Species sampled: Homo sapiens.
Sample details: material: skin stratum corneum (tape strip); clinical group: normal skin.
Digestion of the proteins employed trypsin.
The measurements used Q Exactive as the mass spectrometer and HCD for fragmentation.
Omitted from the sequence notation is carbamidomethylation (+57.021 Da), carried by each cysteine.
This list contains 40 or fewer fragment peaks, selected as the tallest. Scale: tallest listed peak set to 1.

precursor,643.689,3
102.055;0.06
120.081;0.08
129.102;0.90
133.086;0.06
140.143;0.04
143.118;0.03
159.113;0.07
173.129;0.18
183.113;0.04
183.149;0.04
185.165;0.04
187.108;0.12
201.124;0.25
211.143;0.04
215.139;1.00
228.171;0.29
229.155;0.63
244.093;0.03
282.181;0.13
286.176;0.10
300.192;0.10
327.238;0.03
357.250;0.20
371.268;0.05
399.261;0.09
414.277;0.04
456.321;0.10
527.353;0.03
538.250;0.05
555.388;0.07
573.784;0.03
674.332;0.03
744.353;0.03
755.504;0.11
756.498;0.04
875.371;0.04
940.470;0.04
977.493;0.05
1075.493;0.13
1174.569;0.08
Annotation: {"y2 +PL": 229.16, "y3 +K": 357.25, "y4 +V": 456.32, "y5 +V": 555.39, "y7 +LS": 755.50, "b2 +IS": 201.12, "b6": 674.33, "b10": 1075.49, "b10++": 538.25, "b11 +V": 1174.57, "y2-H2O": 211.14, "b2-H2O": 183.11, "a2": 173.13, "internal-VLS-H2O": 282.18, "internal-SVV": 286.18, "internal-VLS": 300.19, "internal-VVK": 327.24, "internal-VLSV": 399.26, "immonium E": 102.06}
Hits:
1. ISTDKETNEGVLSVVKPL (prob. 90%)
Chemical formula: C84H145N21O30
Monoisotopic mass: 1928.0466 Da
Matched intensity: 44%
Bond coverage: 8 of 17
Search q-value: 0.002
Protein: Desmocollin-3 (DSC3, Q14574)
Termini: one end was not made by the enzyme
Order taken from the database: I1-S2, T3-E6, T7-G10, L12-S13, P17-L18